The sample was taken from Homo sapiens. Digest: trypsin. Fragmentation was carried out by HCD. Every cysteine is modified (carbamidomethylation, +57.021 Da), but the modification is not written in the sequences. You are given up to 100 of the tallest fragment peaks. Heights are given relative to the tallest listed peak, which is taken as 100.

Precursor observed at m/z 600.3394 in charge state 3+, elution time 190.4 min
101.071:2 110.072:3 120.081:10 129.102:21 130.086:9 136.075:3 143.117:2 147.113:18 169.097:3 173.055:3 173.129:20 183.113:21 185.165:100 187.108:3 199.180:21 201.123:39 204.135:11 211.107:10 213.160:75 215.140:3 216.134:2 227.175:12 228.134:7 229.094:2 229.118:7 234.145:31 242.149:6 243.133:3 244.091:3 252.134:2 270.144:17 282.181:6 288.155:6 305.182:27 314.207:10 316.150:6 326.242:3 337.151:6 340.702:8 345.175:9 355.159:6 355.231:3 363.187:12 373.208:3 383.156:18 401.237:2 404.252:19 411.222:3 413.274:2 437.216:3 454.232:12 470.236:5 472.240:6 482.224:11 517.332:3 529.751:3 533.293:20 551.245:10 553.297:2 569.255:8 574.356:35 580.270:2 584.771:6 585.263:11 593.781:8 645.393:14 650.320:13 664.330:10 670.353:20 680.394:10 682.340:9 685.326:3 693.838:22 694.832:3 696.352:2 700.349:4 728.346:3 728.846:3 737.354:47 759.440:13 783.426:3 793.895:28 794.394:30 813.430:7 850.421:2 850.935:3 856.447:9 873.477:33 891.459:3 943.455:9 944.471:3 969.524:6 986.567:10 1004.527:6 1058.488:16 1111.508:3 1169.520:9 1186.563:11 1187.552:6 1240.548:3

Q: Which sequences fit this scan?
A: EVGDVSILINNAGIVTGK (confidence 90%)

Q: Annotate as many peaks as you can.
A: 129.102 y1-H2O, 130.086 y1-NH3, 147.113 y1, 187.108 y2-NH3, 201.123 a2, 204.135 y2, 211.107 b2-H2O, 229.118 b2, 242.149 int. AGI, 288.155 y3-NH3, 305.182 y3, 314.207 int. SIL, 383.156 b4-H2O, 404.252 y4, 413.274 int. VSIL, 482.224 b5-H2O, 517.332 y5, 569.255 b6-H2O, 574.356 y6, 645.393 y7, 682.340 b7-H2O, 700.349 b7, 759.440 y8, 813.430 b8, 856.447 y9-NH3, 873.477 y9, 969.524 y10-NH3, 986.567 y10